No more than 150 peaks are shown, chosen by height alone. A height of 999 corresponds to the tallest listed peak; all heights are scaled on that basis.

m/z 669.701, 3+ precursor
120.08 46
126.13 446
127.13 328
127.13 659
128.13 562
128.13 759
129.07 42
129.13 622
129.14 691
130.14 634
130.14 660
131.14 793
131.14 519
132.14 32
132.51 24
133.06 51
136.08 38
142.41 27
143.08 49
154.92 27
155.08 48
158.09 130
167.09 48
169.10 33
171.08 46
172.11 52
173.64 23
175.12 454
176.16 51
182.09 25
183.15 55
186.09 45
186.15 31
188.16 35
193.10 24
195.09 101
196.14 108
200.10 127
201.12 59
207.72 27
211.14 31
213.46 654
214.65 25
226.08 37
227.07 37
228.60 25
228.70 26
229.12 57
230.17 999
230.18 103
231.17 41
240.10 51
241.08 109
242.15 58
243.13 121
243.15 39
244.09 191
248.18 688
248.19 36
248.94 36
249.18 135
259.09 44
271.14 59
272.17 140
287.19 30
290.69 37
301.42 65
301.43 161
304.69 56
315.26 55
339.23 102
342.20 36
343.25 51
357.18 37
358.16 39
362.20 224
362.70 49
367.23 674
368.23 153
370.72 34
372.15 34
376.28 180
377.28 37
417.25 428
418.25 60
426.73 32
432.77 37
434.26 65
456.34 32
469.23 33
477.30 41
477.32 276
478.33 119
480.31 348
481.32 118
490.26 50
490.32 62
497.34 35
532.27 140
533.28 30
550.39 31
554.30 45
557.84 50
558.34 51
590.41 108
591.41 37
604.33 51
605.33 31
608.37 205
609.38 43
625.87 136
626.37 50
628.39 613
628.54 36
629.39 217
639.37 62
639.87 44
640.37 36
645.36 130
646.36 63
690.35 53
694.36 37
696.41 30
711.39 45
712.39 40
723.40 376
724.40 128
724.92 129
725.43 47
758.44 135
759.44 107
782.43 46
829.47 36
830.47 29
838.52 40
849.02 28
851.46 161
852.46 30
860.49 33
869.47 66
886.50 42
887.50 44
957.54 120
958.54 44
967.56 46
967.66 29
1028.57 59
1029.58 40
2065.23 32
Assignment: (+229.16)-HLQDQQAAQILDLER (prob. 99%)
Chemical formula: C83[13C]4H144N25[15N]O28 | Bonds covered: 13 of 14 | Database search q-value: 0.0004 | Protein's organism: Mus musculus | Precursor neutral mass: 2006.081 Da | Order taken from the database: L13-E14
Explained peaks: tag reporter = 126.13, tag reporter = 127.13, tag reporter = 127.13, tag reporter = 128.13, tag reporter = 128.13, tag reporter = 129.13, tag reporter = 129.14, tag reporter = 130.14, tag reporter = 130.14, tag reporter = 131.14, tag reporter = 131.14, tag reporter iso1 = 132.14, y1-NH3 = 158.09, y1 = 175.12, whole tag = 230.17, whole tag iso1 = 231.17, internal-QAA = 271.14, b3^2+ = 304.69, a1 = 339.23, internal-ILD = 342.20, internal-LQD = 357.18, internal-DLE = 358.16, b4^2+ = 362.20, b4^2+ iso1 = 362.70, b1 = 367.23, b1 iso1 = 368.23, y6-H2O^2+ = 370.72, internal-QDQ = 372.15, y3 = 417.25, y3 iso1 = 418.25, b2 = 480.31, b2 iso1 = 481.32, b6^2+ = 490.26, y4 = 532.27, y4 iso1 = 533.28, b3 = 608.37, b3 iso1 = 609.38, y5 = 645.36, y5 iso1 = 646.36, b4 = 723.40, b4 iso1 = 724.40, y6 = 758.44, y6 iso1 = 759.44, b5 = 851.46, b5 iso1 = 852.46, y7-NH3 = 869.47, y7 = 886.50, y7 iso1 = 887.50, y8 = 957.54, y8 iso1 = 958.54, y9 = 1028.57, y9 iso1 = 1029.58
Likely co-fragmented peptide: (+229.16)-LLGDPLEEEAPEGRPR (3+, m/z 669.70): y2 = 272.17, b2 = 456.34, b4 = 628.39, y6 = 711.39, b5 = 725.43, y7 = 782.43, b6 = 838.52, b7 = 967.56

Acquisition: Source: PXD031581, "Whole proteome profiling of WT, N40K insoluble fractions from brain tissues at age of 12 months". Species sampled: Mus musculus. The sample: run type: fraction series; material: hippocampus; time: 12 months of age; extract: RIPA-insoluble fraction (8 M urea, 2% SDS); tmt mix: wild type and N40K transgenic; fraction: 34. Proteins were subjected to digestion with trypsin. Fragmentation: HCD; instrument: Q Exactive HF.